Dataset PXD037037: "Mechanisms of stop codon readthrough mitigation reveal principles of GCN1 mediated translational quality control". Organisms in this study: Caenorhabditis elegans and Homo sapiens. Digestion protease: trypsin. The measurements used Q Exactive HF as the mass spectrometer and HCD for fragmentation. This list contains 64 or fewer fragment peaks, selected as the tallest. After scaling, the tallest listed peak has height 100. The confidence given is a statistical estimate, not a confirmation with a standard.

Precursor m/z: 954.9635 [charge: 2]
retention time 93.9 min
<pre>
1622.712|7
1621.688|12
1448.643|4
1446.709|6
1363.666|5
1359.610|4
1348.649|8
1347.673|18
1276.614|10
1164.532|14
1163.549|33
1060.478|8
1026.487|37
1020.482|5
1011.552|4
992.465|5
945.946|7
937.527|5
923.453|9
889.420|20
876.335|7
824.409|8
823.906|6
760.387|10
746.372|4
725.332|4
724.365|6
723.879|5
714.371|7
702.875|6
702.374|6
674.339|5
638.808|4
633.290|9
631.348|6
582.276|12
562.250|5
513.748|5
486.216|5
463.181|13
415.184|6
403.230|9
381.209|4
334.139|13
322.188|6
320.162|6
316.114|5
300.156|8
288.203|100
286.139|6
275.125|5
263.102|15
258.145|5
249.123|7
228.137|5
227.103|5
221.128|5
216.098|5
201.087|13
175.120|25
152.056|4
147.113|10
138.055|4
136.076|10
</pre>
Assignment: FDAEVALHHEEVEDLR
Confidence: 99%
Theoretical neutral mass: 1907.9014 Da
Precursor error: +5.8 ppm
Cleavages seen: 13 of 15
Measured neutral mass: 1907.912 Da
Order not fixed by the main ion series: F1-D2, V12-E13
Explained peaks: 175.120: y1, 288.203: y2, 403.230: y3, 631.348: y5, 760.387: y6, 889.420: y7, 1026.487: y8, 513.748: y8 2+, 1163.549: y9, 582.276: y9 2+, 1276.614: y10, 638.808: y10 2+, 1347.673: y11, 674.339: y11 2+, 1446.709: y12, 723.879: y12 2+, 823.906: y14 2+, 263.102: b2, 334.139: b3, 463.181: b4, 562.250: b5, 633.290: b6, 746.372: b7, 1020.482: b9, 1621.688: b14, 1359.610: b12-H2O, 945.946: precursor-H2O 2+, 201.087: internal AE, 275.125: internal HH, 300.156: internal AEV, 316.114: internal DAE, 322.188: internal ALH, 415.184: internal DAEV, 824.409: y14 2+ 13C